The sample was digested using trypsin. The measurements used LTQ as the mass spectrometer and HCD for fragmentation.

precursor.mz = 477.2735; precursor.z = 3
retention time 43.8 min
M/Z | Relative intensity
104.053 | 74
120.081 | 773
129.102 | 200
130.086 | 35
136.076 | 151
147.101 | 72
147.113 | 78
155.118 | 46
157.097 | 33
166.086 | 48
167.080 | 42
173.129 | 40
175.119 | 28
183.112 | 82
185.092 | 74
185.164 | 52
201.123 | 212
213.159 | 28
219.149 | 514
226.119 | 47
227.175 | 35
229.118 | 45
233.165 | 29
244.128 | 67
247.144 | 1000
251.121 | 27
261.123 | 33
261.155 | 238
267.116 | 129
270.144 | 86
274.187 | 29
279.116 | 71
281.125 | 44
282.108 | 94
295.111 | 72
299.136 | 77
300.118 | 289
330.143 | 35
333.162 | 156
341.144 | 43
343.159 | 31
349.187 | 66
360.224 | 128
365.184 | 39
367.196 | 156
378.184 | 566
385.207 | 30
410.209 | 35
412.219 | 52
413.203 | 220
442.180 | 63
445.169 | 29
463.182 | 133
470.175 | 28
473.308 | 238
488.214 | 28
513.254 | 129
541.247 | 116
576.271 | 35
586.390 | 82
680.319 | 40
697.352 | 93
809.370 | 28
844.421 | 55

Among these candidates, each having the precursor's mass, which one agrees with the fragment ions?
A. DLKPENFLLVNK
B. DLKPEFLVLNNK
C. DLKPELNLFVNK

A
Matches (b and y ions) = 8 for A, 3 for B and 4 for C.

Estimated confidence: 99%
Labelled peaks: 147.113 [y1 +K], 261.155 [y2 +N], 360.224 [y3 +V], 473.308 [y4 +L], 586.390 [y5 +L], 229.118 [b2 +DL], 697.352 [b6], 844.421 [b7 +F], 129.102 [y1-H2O], 130.086 [y1-NH3], 244.128 [y2-NH3], 680.319 [b6-NH3], 201.123 [a2], 341.144 [int(PEN)], 488.214 [int(PENF)], 120.081 [F immonium]